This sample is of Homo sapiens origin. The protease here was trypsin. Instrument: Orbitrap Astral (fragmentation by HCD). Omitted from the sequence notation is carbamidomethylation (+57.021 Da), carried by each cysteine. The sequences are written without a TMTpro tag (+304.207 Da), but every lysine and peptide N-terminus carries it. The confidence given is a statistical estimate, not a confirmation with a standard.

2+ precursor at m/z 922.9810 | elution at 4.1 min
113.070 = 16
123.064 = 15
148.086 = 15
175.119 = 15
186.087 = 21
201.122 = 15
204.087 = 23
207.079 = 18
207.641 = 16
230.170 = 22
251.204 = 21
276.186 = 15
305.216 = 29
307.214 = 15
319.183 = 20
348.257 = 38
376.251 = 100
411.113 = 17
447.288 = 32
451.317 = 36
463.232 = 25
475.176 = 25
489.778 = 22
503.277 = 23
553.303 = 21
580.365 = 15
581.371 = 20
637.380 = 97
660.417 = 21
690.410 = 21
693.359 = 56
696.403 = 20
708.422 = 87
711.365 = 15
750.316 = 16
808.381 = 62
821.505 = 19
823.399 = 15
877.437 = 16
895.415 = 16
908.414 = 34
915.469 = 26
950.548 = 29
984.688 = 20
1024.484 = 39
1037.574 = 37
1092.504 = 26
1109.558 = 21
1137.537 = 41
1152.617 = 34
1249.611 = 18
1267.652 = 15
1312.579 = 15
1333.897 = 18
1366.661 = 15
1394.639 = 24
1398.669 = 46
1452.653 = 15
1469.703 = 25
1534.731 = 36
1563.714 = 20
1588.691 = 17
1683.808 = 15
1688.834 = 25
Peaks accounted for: whole tag at 305.22; a1 at 348.26; b1 at 376.25; b2 at 447.29; y1 at 451.32; y2 at 580.37; y3 at 637.38; y4-H2O at 690.41; b4 at 693.36; y4 at 708.42; b5 at 808.38; y5 at 821.51; b6 at 895.42; y6 at 950.55; y7 at 1037.57; b8 at 1137.54; y8 at 1152.62; y9-H2O at 1249.61; y9 at 1267.65; b11 at 1394.64; y10 at 1398.67; y11 at 1469.70
Best candidate: AAMDN(+0.98)SEIAGEK (high)
PTMs: deamidation on N5
Formula: C65[13C]14H131N15[15N]4O28S
Error: -0.4 ppm
Explained intensity: 51%
Bonds covered: 11 of 11
Protein's organism: Homo sapiens
Observed mass: 1843.947 Da
Stretches of unproven order: none